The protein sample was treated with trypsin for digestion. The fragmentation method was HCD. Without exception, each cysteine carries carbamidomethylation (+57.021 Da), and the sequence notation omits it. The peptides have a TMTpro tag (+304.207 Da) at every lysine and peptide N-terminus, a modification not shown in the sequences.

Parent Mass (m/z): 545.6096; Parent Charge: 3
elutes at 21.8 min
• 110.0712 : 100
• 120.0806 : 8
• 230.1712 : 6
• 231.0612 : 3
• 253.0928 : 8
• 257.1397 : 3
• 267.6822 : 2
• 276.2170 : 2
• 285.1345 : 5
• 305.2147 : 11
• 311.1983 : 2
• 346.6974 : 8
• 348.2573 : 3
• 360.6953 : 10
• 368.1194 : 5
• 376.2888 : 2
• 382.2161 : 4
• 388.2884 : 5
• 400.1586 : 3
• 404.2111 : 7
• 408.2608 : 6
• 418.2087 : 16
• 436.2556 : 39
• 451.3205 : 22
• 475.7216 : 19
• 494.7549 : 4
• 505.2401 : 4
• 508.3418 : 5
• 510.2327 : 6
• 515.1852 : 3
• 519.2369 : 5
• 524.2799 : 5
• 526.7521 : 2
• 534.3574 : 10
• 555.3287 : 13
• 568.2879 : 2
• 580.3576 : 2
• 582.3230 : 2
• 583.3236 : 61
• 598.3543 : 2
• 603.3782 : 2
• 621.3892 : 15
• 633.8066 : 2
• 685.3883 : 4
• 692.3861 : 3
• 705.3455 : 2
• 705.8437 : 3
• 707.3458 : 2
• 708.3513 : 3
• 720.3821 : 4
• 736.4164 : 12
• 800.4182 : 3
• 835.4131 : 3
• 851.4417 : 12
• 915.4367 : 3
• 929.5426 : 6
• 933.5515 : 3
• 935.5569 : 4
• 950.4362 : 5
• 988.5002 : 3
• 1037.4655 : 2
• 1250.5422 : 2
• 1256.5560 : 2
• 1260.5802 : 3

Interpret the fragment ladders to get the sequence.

Precursor m/z 545.6096, charge 3+, neutral mass 1633.807 Da.

Take water plus a proton (19.018) as the start and read the y series from the C-terminus:
y1 451.3205: +432.3027 = K(+304.21)
y2 598.3543: +147.0338 = M(+15.99)
y3 685.3883: +87.0340 = S
y4 800.4182: +115.0299 = D
y5 915.4367: +115.0185 = D
Last y -> MH+ (whole peptide): 719.38 = residues left unassigned

b fragments, read from the N-terminus, starting with one proton (1.007):
b1 436.2556: +435.2483 = M with the terminal +304.21
b2 583.3236: +147.0680 = F
b3 720.3821: +137.0585 = H
b4 835.4131: +115.0310 = D
b5 950.4362: +115.0231 = D
b6 1037.4655: +87.0293 = S
Taking water and the last b ion from MH+ leaves 579.34 = a gap that could be K(+304.21) + M(+15.99)

The matching sequence is MFHDDSM[Oxidation]K, which has a calculated mass of 1633.809 Da.

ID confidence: confident, 99%
Explained peaks: 110.0712 (Imm-H), 120.0806 (Imm-F), 231.0612 (int DD), 253.0928 (int HD), 257.1397 (int FH-CO), 285.1345 (int FH), 305.2147 (tag ion), 360.6953 (b(3)²⁺), 368.1194 (int HDD), 400.1586 (int FHD), 408.2608 (a(1)), 418.2087 (b(4)²⁺), 436.2556 (b(1)), 451.3205 (y(1)), 475.7216 (b(5)²⁺), 494.7549 (y(6)-CH4SO²⁺), 510.2327 (b(6)-H2O²⁺), 515.1852 (int FHDD), 519.2369 (b(6)²⁺), 524.2799 (precursor-CH4SO³⁺), 526.7521 (y(6)²⁺), 534.3574 (y(2)-CH4SO), 555.3287 (a(2)), 583.3236 (b(2)), 598.3543 (y(2)), 621.3892 (y(3)-CH4SO), 685.3883 (y(3)), 692.3861 (a(3)), 720.3821 (b(3)), 736.4164 (y(4)-CH4SO), 800.4182 (y(4)), 835.4131 (b(4)), 851.4417 (y(5)-CH4SO), 915.4367 (y(5)), 950.4362 (b(5)), 988.5002 (y(6)-CH4SO), 1037.4655 (b(6))